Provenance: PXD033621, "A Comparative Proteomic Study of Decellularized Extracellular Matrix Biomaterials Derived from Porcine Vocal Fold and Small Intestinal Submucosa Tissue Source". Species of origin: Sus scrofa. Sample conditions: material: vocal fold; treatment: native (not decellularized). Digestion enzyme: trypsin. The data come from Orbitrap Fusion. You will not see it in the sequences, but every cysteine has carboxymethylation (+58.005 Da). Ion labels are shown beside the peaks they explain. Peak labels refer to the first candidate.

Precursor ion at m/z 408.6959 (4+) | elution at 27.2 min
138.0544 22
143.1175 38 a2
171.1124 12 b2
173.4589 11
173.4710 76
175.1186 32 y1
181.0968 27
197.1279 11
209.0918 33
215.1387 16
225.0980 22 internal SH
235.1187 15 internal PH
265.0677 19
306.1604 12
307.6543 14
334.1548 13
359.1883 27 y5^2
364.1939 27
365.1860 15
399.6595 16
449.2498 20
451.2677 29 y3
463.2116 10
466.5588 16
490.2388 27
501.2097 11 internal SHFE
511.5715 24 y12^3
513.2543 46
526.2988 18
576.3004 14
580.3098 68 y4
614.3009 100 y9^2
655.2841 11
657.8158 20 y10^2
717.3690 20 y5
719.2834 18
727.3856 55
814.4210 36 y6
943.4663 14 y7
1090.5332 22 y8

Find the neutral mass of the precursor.
Applying (m/z − 1.00728) × 4 yields 1630.754 Da.

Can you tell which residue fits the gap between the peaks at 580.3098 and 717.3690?
A difference of 137.0592 is observed; it matches histidine (H), residue mass 137.0589.

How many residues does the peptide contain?
13 amino acid residues.

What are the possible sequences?
VAM[Oxidation]SHFEPHEYIR, 99%